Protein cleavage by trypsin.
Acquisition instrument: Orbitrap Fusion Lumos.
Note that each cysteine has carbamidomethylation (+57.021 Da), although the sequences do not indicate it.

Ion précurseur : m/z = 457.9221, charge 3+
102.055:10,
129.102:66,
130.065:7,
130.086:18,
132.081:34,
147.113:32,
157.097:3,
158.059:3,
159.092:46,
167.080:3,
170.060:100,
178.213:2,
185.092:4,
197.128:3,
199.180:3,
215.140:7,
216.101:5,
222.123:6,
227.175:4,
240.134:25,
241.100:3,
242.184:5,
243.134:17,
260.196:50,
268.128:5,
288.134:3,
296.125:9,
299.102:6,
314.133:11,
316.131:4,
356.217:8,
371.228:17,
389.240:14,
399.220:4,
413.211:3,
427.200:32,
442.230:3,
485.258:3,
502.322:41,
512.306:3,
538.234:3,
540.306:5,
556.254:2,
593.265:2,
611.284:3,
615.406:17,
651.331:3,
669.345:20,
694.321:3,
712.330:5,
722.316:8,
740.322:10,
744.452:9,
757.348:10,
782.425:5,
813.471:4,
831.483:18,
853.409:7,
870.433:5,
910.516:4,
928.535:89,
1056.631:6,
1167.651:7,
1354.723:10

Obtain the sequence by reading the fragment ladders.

The neutral mass is 1370.744 Da for the 3+ precursor at m/z 457.9221.

y ions: C-terminus first, starting mass water plus a proton (19.018):
y1 147.113: +128.095 = K
y2 260.196: +113.083 = L/I
y3 389.240: +129.044 = E
y4 502.322: +113.082 = L/I
y5 615.406: +113.084 = L/I
y6 744.452: +129.046 = E
y7 831.483: +87.031 = S
y8 928.535: +97.052 = P
y9 1056.631: +128.096 = K
Remaining mass between the last y ion and MH+: 315.12 = a gap that could be E + W

Starting from a proton (1.007), the b series reads from the N-terminus:
b2 316.131: +315.124 = a gap that could be E + W
b ion 757.348: +441.217 = a stretch of undetermined residues
b ion 870.433: +113.085 = L/I

Result: <gap 315.124>KPSELLELK, incomplete where a mass is shown. L is written for L/I.

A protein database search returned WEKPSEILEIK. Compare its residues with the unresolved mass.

315.124: WE, 315.122 by calculation
The peptide's calculated mass is 1370.745 Da.

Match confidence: near certain, 99%
Fragment annotation:
* 102.06 = imm E
* 129.10 = y1-H2O
* 130.09 = y1-NH3
* 147.11 = y1
* 157.10 = internal PS-CO
* 159.09 = imm W
* 167.08 = internal PS-H2O
* 185.09 = internal PS
* 199.18 = internal IL-CO
* 215.14 = internal EI-CO
* 227.18 = internal IL
* 242.18 = y2-H2O
* 243.13 = internal EI
* 260.20 = y2
* 288.13 = a2
* 296.13 = internal PSE-H2O
* 314.13 = internal PSE
* 316.13 = b2
* 356.22 = internal EIL
* 371.23 = y3-H2O
* 389.24 = y3
* 427.20 = b3-NH3
* 442.23 = internal EKPS
* 485.26 = internal EILE
* 502.32 = y4
* 540.31 = internal PSEIL
* 611.28 = b5-NH3
* 615.41 = y5
* 669.35 = internal PSEILE
* 740.32 = b6-NH3
* 744.45 = y6
* 757.35 = b6
* 813.47 = y7-H2O
* 831.48 = y7
* 853.41 = b7-NH3
* 870.43 = b7
* 910.52 = y8-H2O
* 928.54 = y8
* 1056.63 = y9
* 1167.65 = y10-H2O